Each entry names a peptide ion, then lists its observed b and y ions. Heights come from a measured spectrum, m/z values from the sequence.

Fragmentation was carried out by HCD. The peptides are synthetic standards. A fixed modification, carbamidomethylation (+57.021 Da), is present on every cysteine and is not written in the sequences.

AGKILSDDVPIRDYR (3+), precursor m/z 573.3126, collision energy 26
Masse 338.1823 Int. 999 y2
Masse 674.8464 Int. 997 y11++
Masse 459.7614 Int. 781 y7++
Masse 731.3884 Int. 671 y12++
Masse 690.8777 Int. 491 b13++
Masse 370.2449 Int. 444 b4
Masse 618.3044 Int. 418 y10++
Masse 257.1608 Int. 248 b3
Masse 800.4149 Int. 162 b8
Masse 483.3289 Int. 139 b5
Masse 517.2749 Int. 131 y8++
Masse 574.7884 Int. 72 y9++
Masse 685.3879 Int. 35 b7
Masse 410.2272 Int. 31 y6++
Masse 570.3610 Int. 27 b6
Masse 175.1190 Int. 25 y1
Masse 795.4359 Int. 18 y13++
Masse 823.9467 Int. 13 y14++
Masse 129.0659 Int. 10 b2
Masse 722.3944 Int. 9 y5
Masse 450.2453 Int. 6 b9++
Masse 772.4094 Int. 5 b14++
Masse 633.3643 Int. 4 b12++

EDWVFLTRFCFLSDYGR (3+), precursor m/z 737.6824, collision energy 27
Masse 841.4114 Int. 999 y13++
Masse 767.8772 Int. 390 y12++
Masse 890.9456 Int. 339 y14++
Masse 711.3351 Int. 310 y11++
Masse 431.1561 Int. 191 b3
Masse 983.9853 Int. 171 y15++
Masse 395.2037 Int. 91 y3
Masse 245.0768 Int. 77 b2
Masse 710.3468 Int. 72 y6
Masse 857.4152 Int. 67 y7
Masse 530.2245 Int. 64 b4
Masse 597.2627 Int. 58 y5
Masse 677.2930 Int. 57 b5
Masse 1047.5258 Int. 47 b8
Masse 660.8113 Int. 40 y10++

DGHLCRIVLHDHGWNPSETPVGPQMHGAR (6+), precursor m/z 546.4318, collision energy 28
Masse 604.2900 Int. 999 b15+++
Masse 525.2691 Int. 931 y10++
Masse 427.2085 Int. 795 y8++
Masse 427.2119 Int. 795 y12+++
Masse 853.4097 Int. 392 y8
Masse 350.5152 Int. 379 y10+++
Masse 905.9313 Int. 370 b15++
Masse 476.7427 Int. 274 y9++
Masse 440.2365 Int. 201 y4
Masse 398.6978 Int. 183 y7++
Masse 796.3882 Int. 172 y7
Masse 303.1775 Int. 167 y3
Masse 571.2769 Int. 154 y5
Masse 575.7929 Int. 148 y11++
Masse 566.2757 Int. 135 b14+++
Masse 755.8702 Int. 102 b13++
Masse 504.2492 Int. 101 b13+++
Masse 175.1190 Int. 100 y1
Masse 952.4781 Int. 95 y9
Masse 848.9099 Int. 95 b14++
Masse 658.8300 Int. 92 b11++
Masse 476.2451 Int. 90 b8++
Masse 727.3595 Int. 87 b12++
Masse 310.1146 Int. 68 b3
Masse 640.3142 Int. 61 y12++
Masse 384.1977 Int. 58 y11+++
Masse 532.7871 Int. 54 b9++
Masse 636.6409 Int. 47 b16+++
Masse 426.7109 Int. 42 b7++
Masse 683.8303 Int. 40 y13++
Masse 601.3166 Int. 39 b10++
Masse 737.3363 Int. 32 y20+++
Masse 212.1030 Int. 31 b4++
Masse 220.6219 Int. 31 y4++
Masse 485.2421 Int. 30 b12+++
Masse 423.1987 Int. 29 b4
Masse 1049.5309 Int. 27 y10
Masse 951.4829 Int. 26 b8
Masse 246.1561 Int. 24 y2
Masse 1062.4950 Int. 24 b18++
Masse 286.1421 Int. 24 y5++
Masse 708.6658 Int. 22 b18+++
Masse 1064.5670 Int. 20 b9
Masse 370.1689 Int. 18 b6++

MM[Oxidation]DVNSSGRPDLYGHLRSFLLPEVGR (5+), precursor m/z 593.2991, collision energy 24
Masse 279.1557 Int. 999 y5++
Masse 557.3042 Int. 932 y5
Masse 765.0333 Int. 361 b20+++
Masse 802.7280 Int. 155 b21+++
Masse 460.2514 Int. 128 y4
Masse 331.2088 Int. 120 y3
Masse 727.3386 Int. 95 b19+++
Masse 279.0832 Int. 70 b2
Masse 824.1031 Int. 68 y22+++
Masse 1147.0463 Int. 46 b20++
Masse 394.1101 Int. 44 b3
Masse 335.6978 Int. 38 y6++
Masse 757.0782 Int. 33 y20+++
Masse 232.1404 Int. 30 y2
Masse 786.0889 Int. 29 y21+++
Masse 740.9228 Int. 26 y13++
Masse 670.3882 Int. 22 y6
Masse 493.1785 Int. 21 b4
Masse 587.3406 Int. 17 y10++
Masse 603.7476 Int. 15 b11++
Masse 1090.5043 Int. 12 b19++
Masse 175.1190 Int. 12 y1
Masse 660.2896 Int. 12 b12++
Masse 712.4120 Int. 12 y12++
Masse 857.1260 Int. 10 y23+++
Masse 475.2771 Int. 8 y12+++
Masse 497.7077 Int. 8 b9++
Masse 559.5767 Int. 6 b15+++
Masse 548.6387 Int. 5 y14+++
Masse 166.1080 Int. 4 y3++

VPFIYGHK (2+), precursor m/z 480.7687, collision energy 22
Masse 431.2345 Int. 999 y7++
Masse 764.4090 Int. 223 y6
Masse 861.4617 Int. 122 y7
Masse 197.1284 Int. 86 b2
Masse 504.2565 Int. 72 y4
Masse 382.7081 Int. 70 y6++
Masse 617.3406 Int. 62 y5
Masse 344.1969 Int. 29 b3
Masse 147.1128 Int. 26 y1
Masse 814.4246 Int. 24 b7
Masse 457.2809 Int. 17 b4
Masse 341.1932 Int. 16 y3
Masse 620.3442 Int. 4 b5
Masse 284.1717 Int. 4 y2
Masse 407.7159 Int. 3 b7++

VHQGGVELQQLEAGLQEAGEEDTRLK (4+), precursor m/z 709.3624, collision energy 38
Masse 707.3471 Int. 999 b7
Masse 1018.5164 Int. 548 y9
Masse 947.4792 Int. 519 y8
Masse 948.4897 Int. 501 b9
Masse 578.3045 Int. 460 b6
Masse 1147.5590 Int. 457 y10
Masse 517.3456 Int. 453 y4
Masse 147.1128 Int. 419 y1
Masse 365.1932 Int. 363 b3
Masse 820.4312 Int. 347 b8
Masse 237.1346 Int. 285 b2
Masse 823.4050 Int. 284 y15++
Masse 479.2361 Int. 270 b5
Masse 761.4152 Int. 262 y6
Masse 1275.6176 Int. 227 y11
Masse 758.8837 Int. 216 y14++
Masse 354.1772 Int. 196 b7++
Masse 723.3652 Int. 194 y13++
Masse 890.4578 Int. 189 y7
Masse 1076.5483 Int. 187 b10
Masse 632.3726 Int. 184 y5
Masse 638.3124 Int. 183 y11++
Masse 879.9471 Int. 182 y16++
Masse 474.2433 Int. 129 y8++
Masse 383.1912 Int. 124 y10+++
Masse 723.8704 Int. 123 b14++
Masse 474.7485 Int. 117 b9++
Masse 260.1969 Int. 86 y2
Masse 538.7778 Int. 84 b10++
Masse 574.2831 Int. 83 y10++

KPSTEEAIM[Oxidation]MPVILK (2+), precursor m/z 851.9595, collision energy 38
Masse 147.1128 Int. 999 y1
Masse 260.1969 Int. 792 y2
Masse 569.4021 Int. 619 y5
Masse 856.4411 Int. 574 b8
Masse 743.3570 Int. 526 b7
Masse 1003.4765 Int. 472 b9
Masse 1134.5170 Int. 453 b10
Masse 226.1550 Int. 424 b2
Masse 373.2809 Int. 298 y3
Masse 502.2419 Int. 243 b9++
Masse 672.3199 Int. 195 b6
Masse 700.4426 Int. 190 y6
Masse 1330.6382 Int. 178 b12
Masse 428.7242 Int. 141 b8++
Masse 313.1870 Int. 120 b3

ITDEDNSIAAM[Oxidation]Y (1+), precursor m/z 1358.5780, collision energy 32
Masse 329.1166 Int. 999 y2
Masse 775.3104 Int. 940 b7
Masse 574.2355 Int. 775 b5
Masse 400.1537 Int. 403 y3
Masse 459.2086 Int. 398 b4
Masse 688.2784 Int. 398 b6
Masse 330.1660 Int. 364 b3
Masse 215.1390 Int. 334 b2
Masse 888.3945 Int. 205 b8
Masse 584.2748 Int. 174 y5
Masse 471.1908 Int. 171 y4

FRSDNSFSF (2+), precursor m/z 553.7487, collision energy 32
Masse 166.0863 Int. 999 y1
Masse 253.1183 Int. 833 y2
Masse 707.3107 Int. 747 b6
Masse 854.3792 Int. 722 b7
Masse 941.4112 Int. 349 b8
Masse 620.2787 Int. 192 b5
Masse 506.2358 Int. 129 b4
Masse 354.1590 Int. 63 b6++
Masse 471.2092 Int. 61 b8++
Masse 959.4218 Int. 29 y8

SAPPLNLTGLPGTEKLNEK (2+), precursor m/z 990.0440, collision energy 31
Masse 911.0095 Int. 999 y17++
Masse 1015.5419 Int. 239 y9
Masse 1286.6951 Int. 79 y12
Masse 1185.6473 Int. 55 y11
Masse 862.4831 Int. 52 y16++
Masse 693.3930 Int. 47 b7
Masse 390.1983 Int. 46 y3
Masse 631.3774 Int. 35 y5
Masse 256.1292 Int. 32 b3
Masse 946.5280 Int. 32 y18++
Masse 964.5462 Int. 31 b10
Masse 503.2824 Int. 31 y4
Masse 1399.7792 Int. 30 y13
Masse 1128.6259 Int. 11 y10
Masse 1513.8220 Int. 9 y14
Masse 580.3090 Int. 8 b6
Masse 147.1128 Int. 8 y1

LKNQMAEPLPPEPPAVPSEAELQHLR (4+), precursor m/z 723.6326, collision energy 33
Masse 772.4150 Int. 999 y14++
Masse 1179.6117 Int. 659 y10
Masse 590.3094 Int. 528 y10++
Masse 933.9891 Int. 399 y17++
Masse 622.9951 Int. 321 y17+++
Masse 1025.5448 Int. 300 b9
Masse 666.4045 Int. 211 y5
Masse 815.4080 Int. 207 b7
Masse 553.3205 Int. 203 y4
Masse 866.4843 Int. 199 y7
Masse 515.2791 Int. 178 y14+++
Masse 795.4471 Int. 169 y6
Masse 425.2619 Int. 165 y3
Masse 1082.5588 Int. 139 y9
Masse 723.8886 Int. 115 y13++
Masse 175.1190 Int. 107 y1
Masse 995.5269 Int. 77 y8
Masse 288.2030 Int. 77 y2
Masse 723.3765 Int. 69 b13++
Masse 433.7458 Int. 65 y7++
Masse 686.3654 Int. 60 b6
Masse 1446.7699 Int. 60 y13
Masse 912.4608 Int. 58 b8
Masse 885.4626 Int. 52 y16++
Masse 456.7340 Int. 51 b8++
Masse 1543.8228 Int. 49 y14
Masse 242.1863 Int. 49 b2
Masse 333.7059 Int. 47 y5++
Masse 615.3283 Int. 45 b5
Masse 1349.7172 Int. 38 y12
Masse 639.8437 Int. 36 y11++
Masse 1278.6801 Int. 35 y11
Masse 398.2272 Int. 29 y6++
Masse 484.2878 Int. 29 b4
Masse 541.7831 Int. 27 y9++
Masse 498.2671 Int. 24 y8++
Masse 1348.6930 Int. 19 b12
Masse 356.2292 Int. 19 b3
Masse 590.6442 Int. 18 y16+++
Masse 213.1346 Int. 18 y3++
Masse 408.2076 Int. 12 b7++
Masse 561.8024 Int. 11 b10++
Masse 482.9282 Int. 9 y13+++
Masse 277.1639 Int. 8 y4++
Masse 807.4214 Int. 8 b15++
Masse 675.3622 Int. 8 y12++